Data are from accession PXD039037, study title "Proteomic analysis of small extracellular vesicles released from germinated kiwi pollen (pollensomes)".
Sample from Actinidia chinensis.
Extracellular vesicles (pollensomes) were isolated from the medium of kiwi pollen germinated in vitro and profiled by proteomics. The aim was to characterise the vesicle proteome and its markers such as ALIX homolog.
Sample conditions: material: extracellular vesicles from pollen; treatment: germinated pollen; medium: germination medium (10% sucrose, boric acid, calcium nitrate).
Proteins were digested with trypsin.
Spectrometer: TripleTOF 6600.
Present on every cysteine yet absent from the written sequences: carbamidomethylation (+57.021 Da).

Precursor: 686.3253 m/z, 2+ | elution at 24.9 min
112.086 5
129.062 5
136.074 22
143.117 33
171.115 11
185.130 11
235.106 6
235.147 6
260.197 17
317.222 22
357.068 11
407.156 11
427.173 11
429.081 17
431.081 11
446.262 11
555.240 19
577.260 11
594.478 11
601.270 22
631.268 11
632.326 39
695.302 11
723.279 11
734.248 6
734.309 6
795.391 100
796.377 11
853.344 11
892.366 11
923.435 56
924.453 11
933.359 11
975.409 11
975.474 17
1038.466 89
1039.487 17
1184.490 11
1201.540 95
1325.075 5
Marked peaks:
mz,ion
260.197,y2
317.222,y3
446.262,y4
632.326,y6
795.391,y7
923.435,y8
1038.466,y9
1201.540,y10
601.270,y10 2+
171.115,b2
577.260,b5
1184.490,y10-NH3
143.117,a2
407.156,internal YDQ
136.074,immonium Y
Possible peptides:
  AVYDQYGEEGLK - 0.99
Molecular formula: C61H90N14O22
Error: +0.5 ppm
Share of listed intensity explained: 68%
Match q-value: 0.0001